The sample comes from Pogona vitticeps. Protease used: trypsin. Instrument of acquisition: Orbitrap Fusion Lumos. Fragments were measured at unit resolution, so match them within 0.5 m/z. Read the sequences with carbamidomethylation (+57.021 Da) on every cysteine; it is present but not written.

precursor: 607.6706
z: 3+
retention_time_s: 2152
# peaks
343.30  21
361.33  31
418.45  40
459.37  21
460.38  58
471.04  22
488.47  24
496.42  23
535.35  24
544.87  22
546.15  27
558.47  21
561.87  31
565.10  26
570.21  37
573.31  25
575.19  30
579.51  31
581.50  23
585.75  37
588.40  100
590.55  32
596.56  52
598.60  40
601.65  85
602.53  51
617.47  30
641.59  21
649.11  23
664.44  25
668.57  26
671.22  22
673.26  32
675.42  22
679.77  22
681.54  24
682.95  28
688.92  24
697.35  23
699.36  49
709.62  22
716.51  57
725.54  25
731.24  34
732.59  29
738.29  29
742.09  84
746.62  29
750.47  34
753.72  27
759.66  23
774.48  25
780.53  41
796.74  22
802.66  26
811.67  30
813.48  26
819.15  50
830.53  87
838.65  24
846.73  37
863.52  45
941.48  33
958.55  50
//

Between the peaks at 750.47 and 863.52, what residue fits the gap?
The residue mass of leucine or isoleucine (L/I) is 113.08, which matches the gap of 113.05.

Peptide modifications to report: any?
No, nothing to report.

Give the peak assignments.
| m/z | ion |
|---|---|
| 361.33 | y3 +VSR |
| 460.38 | y4 +V |
| 588.40 | y5 +Q |
| 716.51 | y6 +Q |
| 830.53 | y7 +N |
| 958.55 | y8 +Q |
| 738.29 | y13++ |
| 811.67 | y14++ +F |
| 750.47 | b7 |
| 863.52 | b8 +I |
| 496.42 | b9++ +Q |
| 617.47 | b11++ +NQ |
| 681.54 | b12++ +Q |
| 731.24 | b13++ +V |
| 780.53 | b14++ +V |
| 343.30 | y3-H2O |
| 813.48 | y7-NH3 |

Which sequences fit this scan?
  KAFKSSTIQNQQVVSR [99%]

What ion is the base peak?
m/z 588.40 is due to y5, that is, the last 5 residues (QVVSR), charge 1+.